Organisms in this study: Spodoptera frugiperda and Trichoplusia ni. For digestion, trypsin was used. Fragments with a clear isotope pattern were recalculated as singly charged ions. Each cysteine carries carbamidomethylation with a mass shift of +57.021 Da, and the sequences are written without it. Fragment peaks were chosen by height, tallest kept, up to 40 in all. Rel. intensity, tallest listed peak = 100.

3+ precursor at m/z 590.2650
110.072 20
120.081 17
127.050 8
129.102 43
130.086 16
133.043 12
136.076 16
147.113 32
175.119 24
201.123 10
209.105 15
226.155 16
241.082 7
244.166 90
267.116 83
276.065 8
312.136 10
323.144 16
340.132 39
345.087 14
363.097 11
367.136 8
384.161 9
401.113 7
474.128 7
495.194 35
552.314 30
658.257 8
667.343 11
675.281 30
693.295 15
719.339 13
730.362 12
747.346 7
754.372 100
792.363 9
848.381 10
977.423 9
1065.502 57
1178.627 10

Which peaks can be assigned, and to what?
147.11 is y1; 244.17 is y2; 719.34 is y6; 848.38 is y7; 977.42 is y8; 367.14 is b4; 495.19 is b5; 693.30 is b7; 792.36 is b8; 129.10 is y1-H2O; 130.09 is y1-NH3; 226.16 is y2-H2O; 675.28 is b7-H2O; 323.14 is internal GHQ; 345.09 is internal CDS-H2O; 363.10 is internal CDS; 110.07 is imm(H); 133.04 is imm(C(cam))

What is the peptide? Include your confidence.
GDGHQPTVEECDSIPK
Confidence: firm, 99%